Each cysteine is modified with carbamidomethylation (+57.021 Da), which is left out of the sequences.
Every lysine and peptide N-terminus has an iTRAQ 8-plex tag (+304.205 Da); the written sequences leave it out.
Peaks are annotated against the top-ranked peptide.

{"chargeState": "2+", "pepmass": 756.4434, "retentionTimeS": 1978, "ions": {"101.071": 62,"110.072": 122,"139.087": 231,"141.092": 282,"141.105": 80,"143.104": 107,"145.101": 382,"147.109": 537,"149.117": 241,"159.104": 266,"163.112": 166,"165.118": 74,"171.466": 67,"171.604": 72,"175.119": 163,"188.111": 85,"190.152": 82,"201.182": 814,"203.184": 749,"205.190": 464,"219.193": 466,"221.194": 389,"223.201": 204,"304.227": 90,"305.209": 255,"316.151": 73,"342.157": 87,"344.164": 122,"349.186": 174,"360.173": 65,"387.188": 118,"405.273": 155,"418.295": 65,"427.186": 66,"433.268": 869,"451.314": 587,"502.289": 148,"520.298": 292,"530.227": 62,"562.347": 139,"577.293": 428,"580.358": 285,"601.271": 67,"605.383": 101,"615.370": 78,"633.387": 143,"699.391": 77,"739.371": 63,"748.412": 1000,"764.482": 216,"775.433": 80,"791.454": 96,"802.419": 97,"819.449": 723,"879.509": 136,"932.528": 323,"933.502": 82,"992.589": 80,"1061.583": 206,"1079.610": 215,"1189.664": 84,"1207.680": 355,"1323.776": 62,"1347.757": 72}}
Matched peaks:
* 451.314 = y1 +K
* 580.358 = y2 +E
* 764.482 = y4 +AI
* 879.509 = y5 +D
* 992.589 = y6 +L
* 1079.610 = y7 +S
* 433.268 = b1 +Q
* 520.298 = b2 +S
* 633.387 = b3 +L
* 748.412 = b4 +D
* 819.449 = b5 +A
* 932.528 = b6 +I
* 1061.583 = b7 +E
* 562.347 = y2-H2O
* 502.289 = b2-H2O
* 615.370 = b3-H2O
* 802.419 = b5-NH3
* 405.273 = a1
* 605.383 = a3
* 791.454 = a5
* 316.151 = int. SLD
* 387.188 = int. SLDA
* 101.071 = Imm-Q
* 305.209 = intact tag
Leading candidate: QSLDAIEK
Certainty: 99%
PTMs: only the fixed ones; Explained intensity: 44%; Backbone bonds with an ion: 7 of 7; Order taken from the database: none

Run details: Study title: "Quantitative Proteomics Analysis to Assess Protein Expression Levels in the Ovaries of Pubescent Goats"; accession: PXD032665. Biological source: Capra hircus. Recorded for this sample: strain: Anhui white goat; material: ovary; itraq mix: prepubertal and pubertal ovaries. The protein sample was treated with trypsin for digestion. Spectra were acquired on Q Exactive HF.